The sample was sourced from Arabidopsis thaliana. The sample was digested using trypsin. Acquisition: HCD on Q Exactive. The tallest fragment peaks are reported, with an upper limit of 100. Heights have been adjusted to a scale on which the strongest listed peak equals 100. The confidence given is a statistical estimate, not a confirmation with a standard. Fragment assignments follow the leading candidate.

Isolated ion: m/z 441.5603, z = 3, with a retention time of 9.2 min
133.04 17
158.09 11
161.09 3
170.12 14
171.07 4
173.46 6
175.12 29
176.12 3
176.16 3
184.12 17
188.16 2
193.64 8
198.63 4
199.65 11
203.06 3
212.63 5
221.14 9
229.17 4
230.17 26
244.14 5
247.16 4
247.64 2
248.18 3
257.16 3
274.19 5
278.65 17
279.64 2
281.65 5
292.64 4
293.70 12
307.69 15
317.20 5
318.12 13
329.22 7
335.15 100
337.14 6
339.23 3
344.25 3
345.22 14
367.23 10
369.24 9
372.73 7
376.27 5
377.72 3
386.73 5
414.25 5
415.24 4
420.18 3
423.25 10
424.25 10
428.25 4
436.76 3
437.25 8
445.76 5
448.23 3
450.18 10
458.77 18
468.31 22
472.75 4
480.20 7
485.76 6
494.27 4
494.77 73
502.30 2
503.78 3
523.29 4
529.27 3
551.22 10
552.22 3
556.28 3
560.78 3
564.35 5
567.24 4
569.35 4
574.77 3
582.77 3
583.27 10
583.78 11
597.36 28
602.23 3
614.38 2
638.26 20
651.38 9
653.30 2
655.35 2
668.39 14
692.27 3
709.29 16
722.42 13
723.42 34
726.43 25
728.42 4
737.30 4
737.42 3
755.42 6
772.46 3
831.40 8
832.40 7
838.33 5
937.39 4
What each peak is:
- y1, 175.12
- y2, 335.15
- y3, 450.18
- y4, 551.22
- y5, 638.26
- y6, 709.29
- y7, 838.33
- b1^2+, 193.64
- b3, 614.38
- b3^2+, 307.69
- b5, 772.46
- b5^2+, 386.73
- b6^2+, 437.25
- b7^2+, 494.77
- y1-17, 158.09
- y2-17, 318.12
- y6-17, 692.27
- b2-17, 468.31
- b3-17, 597.36
- b4-17, 668.39
- b5-17, 755.42
- b5-18^2+, 377.72
- b6-18^2+, 428.25
- b7-18^2+, 485.76
- imm(C(cam)), 133.04
- whole tag, 230.17
- y1 isotope, 176.12
Rank 1: (tmt)-RVEASTDC(cam)R (0.99)
PTMs: a TMT 6/10/11-plex tag on the N-terminus and carbamidomethylation on C8; Chemical formula: C49[13C]4H92N17[15N]O19S; Backbone bonds with an ion: 8 of 8; Order not fixed by the main ion series: none